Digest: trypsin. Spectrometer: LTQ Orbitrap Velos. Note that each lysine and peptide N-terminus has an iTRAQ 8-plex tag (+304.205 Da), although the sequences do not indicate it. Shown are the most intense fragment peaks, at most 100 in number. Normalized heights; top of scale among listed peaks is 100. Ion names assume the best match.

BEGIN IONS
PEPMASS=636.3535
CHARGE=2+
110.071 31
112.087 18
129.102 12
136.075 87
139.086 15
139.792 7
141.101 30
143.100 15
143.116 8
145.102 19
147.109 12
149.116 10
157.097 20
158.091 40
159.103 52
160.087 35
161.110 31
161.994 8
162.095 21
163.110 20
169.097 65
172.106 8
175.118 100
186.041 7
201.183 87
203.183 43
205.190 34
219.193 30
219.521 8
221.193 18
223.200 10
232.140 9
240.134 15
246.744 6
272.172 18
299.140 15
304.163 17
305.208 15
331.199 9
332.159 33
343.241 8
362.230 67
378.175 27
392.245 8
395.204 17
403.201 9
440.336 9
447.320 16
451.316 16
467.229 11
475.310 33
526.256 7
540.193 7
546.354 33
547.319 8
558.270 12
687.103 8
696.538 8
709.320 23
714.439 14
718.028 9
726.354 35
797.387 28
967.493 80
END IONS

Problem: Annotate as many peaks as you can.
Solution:
imm R-NH3: 112.087
imm Y: 136.075
y(1)-NH3: 158.091
y(1): 175.118
y(2): 232.140
internal APA: 240.134
internal PAY: 332.159
b(1): 362.230
y(3)-NH3: 378.175
y(3): 395.204
a(2): 447.320
b(2): 475.310
b(3): 546.354
y(4): 558.270
y(6)-NH3: 709.320
b(5): 714.439
y(6): 726.354
y(7): 797.387

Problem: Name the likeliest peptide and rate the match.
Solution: GIAPAYYGR
Confidence: 0.99
Runners-up: none found

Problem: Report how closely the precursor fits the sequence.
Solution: That is an error of -4.1 ppm, since the calculated m/z is 636.3561.

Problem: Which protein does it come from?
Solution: ethanolamine kinase (PTTT1_LOCUS41744, A0A8J9X6U1), residues 215 to 223.

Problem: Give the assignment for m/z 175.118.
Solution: m/z 175.118 is assigned as y(1), that is, the last residue (R), charge 1+.

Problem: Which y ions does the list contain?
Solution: y1, y2, y3, y4, y6 and y7.